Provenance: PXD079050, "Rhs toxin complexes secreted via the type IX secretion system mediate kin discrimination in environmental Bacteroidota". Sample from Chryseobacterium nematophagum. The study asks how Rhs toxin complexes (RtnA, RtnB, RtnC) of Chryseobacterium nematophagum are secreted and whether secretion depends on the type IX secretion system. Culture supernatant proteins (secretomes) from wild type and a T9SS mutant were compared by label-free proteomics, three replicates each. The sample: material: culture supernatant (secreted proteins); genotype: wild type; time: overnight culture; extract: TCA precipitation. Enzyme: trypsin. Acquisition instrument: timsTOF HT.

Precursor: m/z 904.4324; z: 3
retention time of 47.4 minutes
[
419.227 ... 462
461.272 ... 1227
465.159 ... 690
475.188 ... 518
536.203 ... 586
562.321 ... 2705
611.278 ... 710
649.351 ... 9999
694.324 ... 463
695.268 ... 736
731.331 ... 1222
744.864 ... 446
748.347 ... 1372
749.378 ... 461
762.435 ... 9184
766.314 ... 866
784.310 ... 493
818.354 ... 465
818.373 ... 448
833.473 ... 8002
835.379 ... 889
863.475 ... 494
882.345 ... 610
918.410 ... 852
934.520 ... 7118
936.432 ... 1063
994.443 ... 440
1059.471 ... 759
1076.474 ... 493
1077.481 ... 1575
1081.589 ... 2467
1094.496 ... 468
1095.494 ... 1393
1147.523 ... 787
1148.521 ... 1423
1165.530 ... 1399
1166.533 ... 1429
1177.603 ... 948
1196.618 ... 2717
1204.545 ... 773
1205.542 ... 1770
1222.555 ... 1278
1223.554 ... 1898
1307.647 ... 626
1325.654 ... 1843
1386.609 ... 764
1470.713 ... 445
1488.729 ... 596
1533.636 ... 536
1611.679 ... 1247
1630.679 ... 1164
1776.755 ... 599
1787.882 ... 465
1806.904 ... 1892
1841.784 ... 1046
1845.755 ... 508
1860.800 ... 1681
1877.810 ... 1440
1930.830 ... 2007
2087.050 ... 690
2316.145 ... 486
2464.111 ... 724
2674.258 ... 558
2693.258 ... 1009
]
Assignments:
- b4, 419.227
- y4, 461.272
- GYED internal, 465.159
- y5, 562.321
- y6, 649.351
- b7-H2O, 731.331
- y13²⁺, 744.864
- y7, 762.435
- b8-H2O, 818.373
- y8, 833.473
- y9, 934.520
- b10, 994.443
- b11-H2O, 1077.481
- y10, 1081.589
- b11, 1095.494
- b12-H2O, 1148.521
- b12, 1166.533
- y11, 1196.618
- b13-H2O, 1205.542
- b13, 1223.554
- y12-H2O, 1307.647
- y12, 1325.654
- b14, 1386.609
- y13-H2O, 1470.713
- y13, 1488.729
- b16, 1630.679
- b18-H2O, 1860.800
- b24, 2464.111
Interpretation: FGTINN[+0.9840]TSTGTAGYEDFTAISTNVTK
P(correct): 50%
Close rivals: FGTIN[+0.9840]NTSTGTAGYEDFTAISTNVTK (45%)
Precursor neutral mass: 2710.275 Da